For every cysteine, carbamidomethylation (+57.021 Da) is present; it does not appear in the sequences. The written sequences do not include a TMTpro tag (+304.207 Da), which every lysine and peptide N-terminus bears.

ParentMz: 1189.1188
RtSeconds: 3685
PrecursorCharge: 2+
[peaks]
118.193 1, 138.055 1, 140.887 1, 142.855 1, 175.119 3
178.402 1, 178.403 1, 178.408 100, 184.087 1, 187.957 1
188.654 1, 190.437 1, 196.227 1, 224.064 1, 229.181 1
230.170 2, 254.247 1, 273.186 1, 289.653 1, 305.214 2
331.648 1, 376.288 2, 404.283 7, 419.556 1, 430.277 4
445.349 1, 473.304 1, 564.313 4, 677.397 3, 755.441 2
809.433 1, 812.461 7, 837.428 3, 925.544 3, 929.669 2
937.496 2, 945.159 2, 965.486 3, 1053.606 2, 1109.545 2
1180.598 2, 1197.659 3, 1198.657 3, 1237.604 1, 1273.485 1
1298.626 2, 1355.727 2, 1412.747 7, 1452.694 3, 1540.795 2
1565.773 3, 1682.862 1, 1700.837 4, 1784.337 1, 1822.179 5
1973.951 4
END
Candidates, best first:
* VCLCQGSAGSGAIGPVEAAIR, probability 99%
Elemental formula: C93[13C]7H170N28[15N]2O32S2 | Error: +0.7 ppm | Bond coverage: 15 of 20 | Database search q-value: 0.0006 | Protein match: BolA-like protein 1 (BOLA1, Q9Y3E2) | Measured neutral mass: 2376.223 Da
Peak identities:
175.12: y1+
305.21: cleaved tag
376.29: a1+
404.28: b1+
430.28: y4+
564.31: b2+
677.40: b3+
755.44: y7+
809.43: a4+
812.46: y8+
837.43: b4+
925.54: y9+
937.50: a5+
965.49: b5+
1053.61: y11+
1109.55: b7+
1197.66: y13+
1198.66: y13+ isotope
1237.60: b9+
1355.73: y15+
1412.75: y16+
1452.69: b12+
1540.80: y17+
1565.77: b13+
1700.84: y18+
1973.95: y20+

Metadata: Material from Homo sapiens was analysed. The sample: strain: HCT116; material: cell lysate; extract: soluble fraction after 48-58 °C heat gradient; multiplexed treatments: water control, O-acetyl-ADP-ribose, ADP-ribose, nicotinamide, NAD, AMP (1 mM each). The enzyme used for digestion was trypsin. Acquired on Orbitrap Fusion Lumos with HCD.